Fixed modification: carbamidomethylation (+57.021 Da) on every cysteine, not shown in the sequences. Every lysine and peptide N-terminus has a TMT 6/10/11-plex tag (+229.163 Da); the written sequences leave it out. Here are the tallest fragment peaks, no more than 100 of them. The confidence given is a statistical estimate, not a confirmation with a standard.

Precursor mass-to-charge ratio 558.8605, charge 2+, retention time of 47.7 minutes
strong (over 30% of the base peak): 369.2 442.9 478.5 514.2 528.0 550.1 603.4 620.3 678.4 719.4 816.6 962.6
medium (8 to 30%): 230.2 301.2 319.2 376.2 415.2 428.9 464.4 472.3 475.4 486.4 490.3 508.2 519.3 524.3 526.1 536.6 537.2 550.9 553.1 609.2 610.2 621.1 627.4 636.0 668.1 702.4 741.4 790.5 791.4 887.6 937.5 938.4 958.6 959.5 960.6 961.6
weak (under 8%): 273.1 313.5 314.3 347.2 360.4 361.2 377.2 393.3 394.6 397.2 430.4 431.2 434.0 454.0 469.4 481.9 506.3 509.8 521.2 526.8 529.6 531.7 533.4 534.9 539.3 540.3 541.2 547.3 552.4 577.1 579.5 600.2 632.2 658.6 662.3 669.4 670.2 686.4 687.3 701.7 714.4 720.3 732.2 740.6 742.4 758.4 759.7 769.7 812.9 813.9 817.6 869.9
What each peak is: 376.2 y1 +K; 490.3 y2 +N; 603.4 y3 +L; 702.4 y4 +V; 816.6 y6 +GG; 301.2 b1 +A; 415.2 b3 +GG; 514.2 b4 +V; 627.4 b5 +L; 741.4 b6 +N; 472.3 y2-H2O; 397.2 b3-H2O; 609.2 b5-H2O; 273.1 a1; 550.1 precursor-H2O++; 377.2 y1 isotope; 610.2 b5-H2O isotope; 817.6 y6 isotope
Peptide: AGGVLNK
Assignment confidence: confident
Molecular formula: C44[13C]8H91N11[15N]2O13
Calculated mass: 1115.7068 Da
Explained intensity: 27%
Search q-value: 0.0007
Protein match: Neuronal tyrosine-phosphorylated phosphoinositide-3-kinase adapter 1 (NYAP1, Q6ZVC0)
Neutral mass: 1115.706 Da

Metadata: Species of origin: Homo sapiens. Recorded for this sample: fraction: 17. Protein digestion was performed with trypsin. Spectra from Orbitrap Fusion Lumos, fragmentation method CID. MS2 resolution: low (0.5 m/z tolerance).